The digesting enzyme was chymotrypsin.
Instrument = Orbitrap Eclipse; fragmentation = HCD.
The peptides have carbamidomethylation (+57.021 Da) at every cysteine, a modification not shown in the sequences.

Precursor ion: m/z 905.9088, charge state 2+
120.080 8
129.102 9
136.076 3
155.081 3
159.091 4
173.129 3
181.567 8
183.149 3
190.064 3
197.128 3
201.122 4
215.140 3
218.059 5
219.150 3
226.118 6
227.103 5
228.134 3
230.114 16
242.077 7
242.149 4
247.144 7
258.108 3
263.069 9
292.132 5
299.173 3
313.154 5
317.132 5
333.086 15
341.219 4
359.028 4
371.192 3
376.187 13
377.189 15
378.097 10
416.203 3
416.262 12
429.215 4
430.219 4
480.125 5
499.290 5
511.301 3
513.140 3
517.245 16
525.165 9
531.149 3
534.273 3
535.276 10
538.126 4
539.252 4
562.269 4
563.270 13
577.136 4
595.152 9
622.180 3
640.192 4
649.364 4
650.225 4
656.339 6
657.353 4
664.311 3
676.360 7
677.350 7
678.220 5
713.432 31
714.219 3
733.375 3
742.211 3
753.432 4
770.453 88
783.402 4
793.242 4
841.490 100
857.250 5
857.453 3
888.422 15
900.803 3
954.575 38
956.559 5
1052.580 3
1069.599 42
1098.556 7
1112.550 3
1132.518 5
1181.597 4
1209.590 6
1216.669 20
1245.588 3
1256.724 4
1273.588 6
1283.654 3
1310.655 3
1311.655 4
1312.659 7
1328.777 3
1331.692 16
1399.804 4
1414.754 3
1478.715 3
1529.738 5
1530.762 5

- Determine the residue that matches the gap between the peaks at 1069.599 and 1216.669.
  The spacing of 147.070 matches phenylalanine (F), whose residue mass is 147.068.

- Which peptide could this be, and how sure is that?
  GCDM[Oxidation]DFDIAGPSIRGAL - very high, 99%

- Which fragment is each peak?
  * 120.080 = imm(F)
* 155.081 = GP internal
* 173.129 = SI-CO internal
* 190.064 = a2
* 201.122 = SI internal
* 218.059 = b2
* 226.118 = AGP internal
* 242.149 = y3-H2O
* 263.069 = DM[Oxidation] internal
* 313.154 = AGPS internal
* 333.086 = b3
* 376.187 = FDI internal
* 378.097 = DM[Oxidation]D internal
* 416.262 = y4
* 480.125 = b4
* 511.301 = PSIRG internal
* 525.165 = DM[Oxidation]DF internal
* 531.149 = b5-CH4SO
* 538.126 = CDM[Oxidation]D internal
* 577.136 = b5-H2O
* 595.152 = b5
* 657.353 = y13-H2O++
* 678.220 = b6-CH4SO
* 713.432 = y7
* 714.219 = a6
* 742.211 = b6
* 753.432 = y8-NH3
* 770.453 = y8
* 793.242 = b7-CH4SO
* 841.490 = y9
* 857.250 = b7
* 954.575 = y10
* 1052.580 = y11-NH3
* 1069.599 = y11
* 1216.669 = y12
* 1331.692 = y13
* 1478.715 = y14